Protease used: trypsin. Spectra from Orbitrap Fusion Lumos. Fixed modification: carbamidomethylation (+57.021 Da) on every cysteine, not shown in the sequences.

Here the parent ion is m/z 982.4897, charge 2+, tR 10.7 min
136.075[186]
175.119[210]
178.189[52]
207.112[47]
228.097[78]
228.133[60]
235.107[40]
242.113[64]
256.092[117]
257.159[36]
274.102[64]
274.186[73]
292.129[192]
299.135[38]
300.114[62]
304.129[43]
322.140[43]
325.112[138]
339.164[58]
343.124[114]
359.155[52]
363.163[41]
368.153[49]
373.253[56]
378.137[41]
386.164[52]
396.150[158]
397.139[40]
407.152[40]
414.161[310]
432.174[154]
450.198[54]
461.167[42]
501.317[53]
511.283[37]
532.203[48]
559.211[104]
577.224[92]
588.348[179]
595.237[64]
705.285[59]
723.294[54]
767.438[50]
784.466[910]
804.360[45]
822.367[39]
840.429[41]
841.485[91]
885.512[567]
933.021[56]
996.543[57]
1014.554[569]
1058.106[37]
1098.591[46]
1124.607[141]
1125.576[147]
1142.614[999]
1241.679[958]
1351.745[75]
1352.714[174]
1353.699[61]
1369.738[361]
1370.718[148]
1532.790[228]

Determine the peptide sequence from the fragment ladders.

From precursor m/z 982.4897 and charge 2+, the neutral mass comes to 1962.965 Da.

Reading from the C-terminal end, the y series starts at water plus a proton (19.018):
y1 175.119: +156.101 = R
y2 274.186: +99.067 = V
y3 373.253: +99.067 = V
y4 501.317: +128.064 = Q
y5 588.348: +87.031 = S
y7 784.466: +196.118 = a gap that fits P + V (order open)
y8 885.512: +101.046 = T
y9 1014.554: +129.042 = E
y10 1142.614: +128.060 = Q
y11 1241.679: +99.065 = V
y12 1369.738: +128.059 = Q
y13 1532.790: +163.052 = Y
Last y -> MH+ (whole peptide): 431.18 = an unassigned stretch

The b series is read from the N-terminus and starts from a proton (1.007):
b? 274.102: +273.095 = a gap that fits C(+57.02) + L/I, or S + W (order open)
b? 432.174: +158.072 = a gap that fits A + S, or G + T (order open)
b? 595.237: +163.063 = Y
b? 723.294: +128.057 = Q
b? 822.367: +99.073 = V

Result: {273.095}{158.072}YQVQET{196.118}SQVVR, incomplete where a mass is shown.

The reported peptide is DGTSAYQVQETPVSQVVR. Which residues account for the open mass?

273.095: DGT, 273.096 by calculation
158.072: SA, 158.069 by calculation
196.118: PV, 196.121 by calculation
Total: 1962.965 Da calculated, 1962.965 Da from the precursor.

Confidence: near certain
Assignments: 136.08 -> Y immonium, 175.12 -> y1, 207.11 -> int(AY-CO), 228.13 -> int(QV), 235.11 -> int(AY), 256.09 -> b3-H2O, 257.16 -> y2-NH3, 274.10 -> b3, 274.19 -> y2, 292.13 -> int(YQ), 304.13 -> int(SAY-H2O), 322.14 -> int(SAY), 343.12 -> b4-H2O, 359.16 -> int(QET), 363.16 -> int(AYQ), 373.25 -> y3, 414.16 -> b5-H2O, 432.17 -> b5, 450.20 -> int(SAYQ), 501.32 -> y4, 511.28 -> int(PVSQV), 577.22 -> b6-H2O, 588.35 -> y5, 595.24 -> b6, 705.29 -> b7-H2O, 723.29 -> b7, 767.44 -> y7-NH3, 784.47 -> y7, 804.36 -> b8-H2O, 822.37 -> b8, 885.51 -> y8, 996.54 -> y9-H2O, 1014.55 -> y9, 1124.61 -> y10-H2O, 1125.58 -> y10-NH3, 1142.61 -> y10, 1241.68 -> y11, 1351.75 -> y12-H2O, 1352.71 -> y12-NH3, 1369.74 -> y12, 1532.79 -> y13